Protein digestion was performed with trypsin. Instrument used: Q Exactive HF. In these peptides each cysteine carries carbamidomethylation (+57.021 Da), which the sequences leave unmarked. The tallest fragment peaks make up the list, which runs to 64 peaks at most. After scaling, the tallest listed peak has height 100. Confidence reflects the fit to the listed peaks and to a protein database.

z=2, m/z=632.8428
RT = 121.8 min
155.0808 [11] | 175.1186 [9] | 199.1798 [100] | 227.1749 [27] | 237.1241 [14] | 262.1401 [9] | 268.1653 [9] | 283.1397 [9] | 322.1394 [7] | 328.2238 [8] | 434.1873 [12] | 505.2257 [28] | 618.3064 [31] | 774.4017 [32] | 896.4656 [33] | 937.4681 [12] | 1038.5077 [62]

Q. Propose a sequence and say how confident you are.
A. LITYGVLAGDKD
Chance of being right: 0.99

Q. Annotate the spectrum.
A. 199.1798 [a2]; 1038.5077 [y10]; 774.4017 [y8]; 618.3064 [y6]; 505.2257 [y5]; 227.1749 [b2]; 937.4681 [y9]; 434.1873 [y4]; 262.1401 [y2]; 328.2238 [b3]; 322.1394 [internal-TYG]

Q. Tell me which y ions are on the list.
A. y2, y4, y5, y6, y8, y9 and y10.